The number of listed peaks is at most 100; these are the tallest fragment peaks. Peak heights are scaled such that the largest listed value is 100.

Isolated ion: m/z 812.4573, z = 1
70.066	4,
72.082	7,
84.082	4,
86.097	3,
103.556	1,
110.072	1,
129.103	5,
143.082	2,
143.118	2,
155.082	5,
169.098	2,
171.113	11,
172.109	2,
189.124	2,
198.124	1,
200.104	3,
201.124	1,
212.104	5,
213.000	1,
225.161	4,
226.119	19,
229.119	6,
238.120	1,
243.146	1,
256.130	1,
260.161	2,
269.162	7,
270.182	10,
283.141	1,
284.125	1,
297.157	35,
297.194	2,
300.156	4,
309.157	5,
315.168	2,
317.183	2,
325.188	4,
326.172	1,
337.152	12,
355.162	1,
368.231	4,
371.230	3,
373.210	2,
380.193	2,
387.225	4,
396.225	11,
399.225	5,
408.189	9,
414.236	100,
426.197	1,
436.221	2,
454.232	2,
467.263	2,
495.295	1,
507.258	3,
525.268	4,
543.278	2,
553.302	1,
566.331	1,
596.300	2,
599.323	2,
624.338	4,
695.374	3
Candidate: VAVEPGAAV
Confidence: 99%
Mods: none
Precursor neutral mass: 811.450 Da
Peak annotations: 70.066 = Imm-P; 72.082 = Imm-V; 143.082 = internal-AA; 143.118 = a2; 155.082 = internal-PG; 171.113 = b2; 189.124 = y2; 200.104 = internal-GAA; 201.124 = internal-VE-CO; 226.119 = internal-PGA; 229.119 = internal-VE; 260.161 = y3; 270.182 = b3; 284.125 = internal-EPG; 297.157 = internal-PGAA; 300.156 = internal-AVE; 317.183 = y4; 326.172 = internal-VEP; 355.162 = internal-EPGA; 371.230 = a4; 399.225 = b4; 414.236 = y5; 525.268 = y6-H2O; 543.278 = y6; 553.302 = b6; 624.338 = b7; 695.374 = b8

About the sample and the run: The origin of the sample is Homo sapiens. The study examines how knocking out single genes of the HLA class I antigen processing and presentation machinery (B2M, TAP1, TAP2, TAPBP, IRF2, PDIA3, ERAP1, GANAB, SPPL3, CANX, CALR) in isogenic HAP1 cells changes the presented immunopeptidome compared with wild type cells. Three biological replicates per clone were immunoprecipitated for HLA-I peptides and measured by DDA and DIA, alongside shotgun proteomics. The sample: strain: HAP1; material: cultured cells; extract: HLA class I immunopeptides (W6/32 immunoprecipitation). The workflow contained no protease digestion step. These are HCD spectra acquired on Q Exactive HF.